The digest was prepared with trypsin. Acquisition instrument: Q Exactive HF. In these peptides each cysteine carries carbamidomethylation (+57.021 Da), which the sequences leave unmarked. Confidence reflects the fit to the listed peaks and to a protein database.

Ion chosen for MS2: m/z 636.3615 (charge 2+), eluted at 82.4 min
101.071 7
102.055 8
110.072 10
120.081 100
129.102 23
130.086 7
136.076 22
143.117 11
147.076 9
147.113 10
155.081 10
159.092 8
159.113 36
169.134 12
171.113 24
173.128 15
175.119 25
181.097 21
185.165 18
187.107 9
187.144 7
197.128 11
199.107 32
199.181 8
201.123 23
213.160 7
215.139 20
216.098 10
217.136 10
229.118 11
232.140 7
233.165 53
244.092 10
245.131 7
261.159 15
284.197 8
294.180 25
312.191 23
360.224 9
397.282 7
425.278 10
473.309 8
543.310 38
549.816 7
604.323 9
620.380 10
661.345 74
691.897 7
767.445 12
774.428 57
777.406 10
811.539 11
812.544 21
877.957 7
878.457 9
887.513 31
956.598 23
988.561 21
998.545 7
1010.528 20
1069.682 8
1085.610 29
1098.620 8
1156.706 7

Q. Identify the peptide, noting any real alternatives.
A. SVPTILGQLMGR
Confidence: 0.99

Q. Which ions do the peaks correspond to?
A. 175.119 y1, 232.140 y2, 604.323 y5, 661.345 y6, 774.428 y7, 887.513 y8, 988.561 y9, 1085.610 y10, 543.310 y10²⁺, 187.107 b2, 159.113 a2, 284.197 ILG internal, 294.180 PTI-H2O internal, 312.191 PTI internal, 425.278 PTIL internal, 101.071 Q immonium
Probable second peptide in the scan: FLNEFFLNVK, charge 2, m/z 635.85; its peaks: 147.113 y1, 261.159 b2, 360.224 y3, 473.309 y4, 620.380 y5, 767.445 y6, 1010.528 y8